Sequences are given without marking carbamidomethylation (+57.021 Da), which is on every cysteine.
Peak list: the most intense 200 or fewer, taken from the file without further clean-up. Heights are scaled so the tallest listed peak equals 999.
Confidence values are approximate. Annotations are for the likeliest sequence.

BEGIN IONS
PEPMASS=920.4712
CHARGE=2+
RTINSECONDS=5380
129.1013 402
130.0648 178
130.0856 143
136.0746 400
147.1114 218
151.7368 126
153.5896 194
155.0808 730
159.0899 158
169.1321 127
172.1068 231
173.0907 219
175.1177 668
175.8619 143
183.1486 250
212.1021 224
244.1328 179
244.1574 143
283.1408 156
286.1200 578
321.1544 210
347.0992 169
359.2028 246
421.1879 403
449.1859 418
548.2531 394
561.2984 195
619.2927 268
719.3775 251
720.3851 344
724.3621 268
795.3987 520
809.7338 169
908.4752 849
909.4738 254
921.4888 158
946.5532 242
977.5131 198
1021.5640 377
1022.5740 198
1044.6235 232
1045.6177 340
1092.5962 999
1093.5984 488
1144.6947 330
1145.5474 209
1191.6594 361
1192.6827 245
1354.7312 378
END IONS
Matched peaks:
- 175.12: y1
- 359.20: y3
- 561.30: y5
- 724.36: y6
- 795.40: y7
- 908.48: y8
- 1021.56: y9
- 1092.60: y10
- 1191.66: y11
- 1354.73: y12
- 173.09: a2
- 286.12: internal-PGM
- 449.19: internal-PGMY
- 548.25: internal-PGMYV
- 619.29: internal-PGMYVA
- 136.07: immonium Y
- 909.47: y8 isotope
- 1022.57: y9 isotope
- 1093.60: y10 isotope
Possible sequences:
1. AEPGMYVAILAYTTPSR (fairly confident)
Error: +2.3 ppm
Matched intensity: 53%
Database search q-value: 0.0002
Source protein: Glucose-6-phosphate isomerase (NITMOv2_0275, A0A0K2G769)
Position in protein: 419-435
Observed mass: 1838.928 Da
Order not fixed by the main ion series: A1-M5, P15-S16

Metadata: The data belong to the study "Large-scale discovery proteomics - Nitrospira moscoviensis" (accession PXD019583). organism=Nitrospira moscoviensis. Cleavage enzyme: trypsin. Spectra from Q Exactive.